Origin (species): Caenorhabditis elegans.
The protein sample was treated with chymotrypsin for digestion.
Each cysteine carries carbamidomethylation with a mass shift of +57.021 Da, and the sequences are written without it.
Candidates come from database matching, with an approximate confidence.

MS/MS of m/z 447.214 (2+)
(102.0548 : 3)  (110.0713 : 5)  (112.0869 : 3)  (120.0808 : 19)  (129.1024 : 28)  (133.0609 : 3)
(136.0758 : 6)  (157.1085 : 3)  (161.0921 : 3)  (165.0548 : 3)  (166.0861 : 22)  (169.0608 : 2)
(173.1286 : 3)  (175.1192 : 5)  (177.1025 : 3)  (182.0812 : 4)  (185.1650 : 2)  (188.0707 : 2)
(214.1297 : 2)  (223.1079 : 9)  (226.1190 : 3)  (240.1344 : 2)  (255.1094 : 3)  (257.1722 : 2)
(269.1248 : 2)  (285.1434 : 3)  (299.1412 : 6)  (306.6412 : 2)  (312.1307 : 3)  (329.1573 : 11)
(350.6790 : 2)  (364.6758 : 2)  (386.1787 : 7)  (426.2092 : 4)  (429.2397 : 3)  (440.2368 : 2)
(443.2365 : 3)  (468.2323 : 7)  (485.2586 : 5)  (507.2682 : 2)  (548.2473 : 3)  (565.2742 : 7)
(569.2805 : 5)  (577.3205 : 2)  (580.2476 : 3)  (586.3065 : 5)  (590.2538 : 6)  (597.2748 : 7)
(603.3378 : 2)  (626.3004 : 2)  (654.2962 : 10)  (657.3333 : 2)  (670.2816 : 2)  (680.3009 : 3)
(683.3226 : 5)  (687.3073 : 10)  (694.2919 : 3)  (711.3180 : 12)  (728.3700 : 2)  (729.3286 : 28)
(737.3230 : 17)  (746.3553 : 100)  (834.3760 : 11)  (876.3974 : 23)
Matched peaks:
102.0548	Imm-E
112.0869	Imm-R-NH3
120.0808	Imm-F
166.0861	y1
214.1297	b2
223.1079	y2
299.1412	b5-NH3²⁺
312.1307	b3-NH3
329.1573	b3
364.6758	b7²⁺
468.2323	b4-NH3
485.2586	b4
548.2473	y5-NH3
565.2742	y5
597.2748	b5-NH3
654.2962	b6-NH3
680.3009	y6
711.3180	b7-NH3
737.3230	y7
Best candidate: RGDREGGF
Estimated confidence: 99%
Theoretical neutral mass: 892.4151 Da
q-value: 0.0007
From protein: Nucleolin homolog 1 (nucl-1, O45181)
Position in protein: 70-77
Taxon: Caenorhabditis elegans
Order not shown by the fragments: E5-G6